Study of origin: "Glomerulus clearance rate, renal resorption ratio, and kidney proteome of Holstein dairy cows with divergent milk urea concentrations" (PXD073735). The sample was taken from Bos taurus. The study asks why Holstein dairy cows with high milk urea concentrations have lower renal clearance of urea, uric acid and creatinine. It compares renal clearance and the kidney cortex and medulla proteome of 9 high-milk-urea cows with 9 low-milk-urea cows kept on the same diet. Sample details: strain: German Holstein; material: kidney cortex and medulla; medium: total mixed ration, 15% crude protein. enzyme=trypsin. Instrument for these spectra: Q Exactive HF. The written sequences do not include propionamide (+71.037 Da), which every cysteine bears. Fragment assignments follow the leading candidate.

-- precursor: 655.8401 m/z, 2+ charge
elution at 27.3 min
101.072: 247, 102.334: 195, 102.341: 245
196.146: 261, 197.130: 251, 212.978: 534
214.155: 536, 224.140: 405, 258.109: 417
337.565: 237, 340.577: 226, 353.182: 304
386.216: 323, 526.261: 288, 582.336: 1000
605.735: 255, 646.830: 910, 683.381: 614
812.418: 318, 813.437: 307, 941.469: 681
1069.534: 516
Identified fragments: 386.22 is y4; 582.34 is y6 +PV; 683.38 is y7 +T; 812.42 is y8 +E; 941.47 is y9 +E; 1069.53 is y10 +Q; 526.26 is y10-H2O 2+; 224.14 is b2-H2O; 353.18 is b3-NH3; 101.07 is a1; 214.16 is a2; 646.83 is prec-H2O 2+; 197.13 is internal PV; 258.11 is internal QE
Putative peptide: QLQEETPVGGPR
Confidence: almost certain
Modifications: none; Monoisotopic mass: 1309.6626 Da; Precursor mass error: +2.3 ppm; Bonds covered: 6 of 11; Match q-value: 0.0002; Organism: Bos taurus; Neutral mass: 1309.666 Da